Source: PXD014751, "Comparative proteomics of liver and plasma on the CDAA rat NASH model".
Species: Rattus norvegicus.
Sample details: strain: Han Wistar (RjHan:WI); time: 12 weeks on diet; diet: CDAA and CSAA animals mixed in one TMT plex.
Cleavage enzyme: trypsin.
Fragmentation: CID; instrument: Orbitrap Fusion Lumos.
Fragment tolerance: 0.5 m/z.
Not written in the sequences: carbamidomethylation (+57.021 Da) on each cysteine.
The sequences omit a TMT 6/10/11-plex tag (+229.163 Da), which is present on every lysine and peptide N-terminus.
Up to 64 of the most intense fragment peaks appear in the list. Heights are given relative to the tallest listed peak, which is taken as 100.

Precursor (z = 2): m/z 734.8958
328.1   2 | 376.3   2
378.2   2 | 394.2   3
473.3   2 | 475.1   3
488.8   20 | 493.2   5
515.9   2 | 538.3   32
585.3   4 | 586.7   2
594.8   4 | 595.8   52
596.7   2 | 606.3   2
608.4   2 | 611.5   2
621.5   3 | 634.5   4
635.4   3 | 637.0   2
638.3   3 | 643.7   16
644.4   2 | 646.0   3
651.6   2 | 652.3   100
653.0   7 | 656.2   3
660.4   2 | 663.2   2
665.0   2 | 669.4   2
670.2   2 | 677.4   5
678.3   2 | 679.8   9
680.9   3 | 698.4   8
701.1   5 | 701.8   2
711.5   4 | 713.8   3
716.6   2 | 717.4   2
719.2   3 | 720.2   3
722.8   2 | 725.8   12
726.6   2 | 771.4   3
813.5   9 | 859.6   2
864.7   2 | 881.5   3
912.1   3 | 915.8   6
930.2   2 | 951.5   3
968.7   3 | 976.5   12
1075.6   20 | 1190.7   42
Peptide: NLQLDYVDLF 99%
Modified residues: only the fixed ones | Formula: C66[13C]4H106N13[15N]O20 | Precursor mass error: -2.8 ppm | Bonds covered: 6 of 9 | Measured neutral mass: 1467.777 Da | Peptide ends: one end was not made by the enzyme | Order not fixed by the main ion series: N1-Q3, L9-F10
What each peak is: 376.3 (y3-H2O), 394.2 (y3), 493.2 (y4), 585.3 (b3), 638.3 (y5-H2O), 698.4 (b4), 725.8 (precursor-H2O²⁺), 771.4 (y6), 813.5 (b5), 976.5 (b6), 1075.6 (b7), 1190.7 (b8)